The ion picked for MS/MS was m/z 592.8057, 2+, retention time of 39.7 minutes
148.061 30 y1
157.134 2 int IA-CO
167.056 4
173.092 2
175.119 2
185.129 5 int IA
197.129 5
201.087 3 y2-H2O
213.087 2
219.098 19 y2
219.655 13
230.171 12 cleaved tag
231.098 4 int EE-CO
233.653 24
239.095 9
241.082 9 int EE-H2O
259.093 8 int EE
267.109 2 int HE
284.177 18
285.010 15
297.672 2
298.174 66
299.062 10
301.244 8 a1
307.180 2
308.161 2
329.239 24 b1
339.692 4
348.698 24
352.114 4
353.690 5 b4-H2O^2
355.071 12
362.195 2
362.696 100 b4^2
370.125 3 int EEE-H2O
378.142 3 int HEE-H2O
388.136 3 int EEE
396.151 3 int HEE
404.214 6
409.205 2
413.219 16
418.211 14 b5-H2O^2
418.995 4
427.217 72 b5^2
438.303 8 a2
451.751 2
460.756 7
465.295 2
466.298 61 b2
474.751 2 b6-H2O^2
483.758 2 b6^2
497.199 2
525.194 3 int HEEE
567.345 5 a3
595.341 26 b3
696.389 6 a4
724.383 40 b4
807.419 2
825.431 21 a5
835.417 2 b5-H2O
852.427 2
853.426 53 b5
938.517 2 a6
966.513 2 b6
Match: [TMT6plex]-VHEEEIAE
Probability correct: 99%
Other candidates: -
Chemical formula: C48[13C]4H82N11[15N]O19
Calculated mass: 1183.5924 Da
Precursor mass error: +3.8 ppm
Explained intensity: 68%
Cleavages seen: 7 of 7
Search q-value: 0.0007
Protein: Neurofilament light polypeptide (Nefl, P08551)
Protein positions: 226-233
Organism: Mus musculus
Observed mass: 1183.597 Da
Peptide ends: one end was not made by the enzyme
Residues the ladder does not order: none

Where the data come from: Source species: Mus musculus. Protease used: trypsin. These spectra were measured on Orbitrap Fusion Lumos.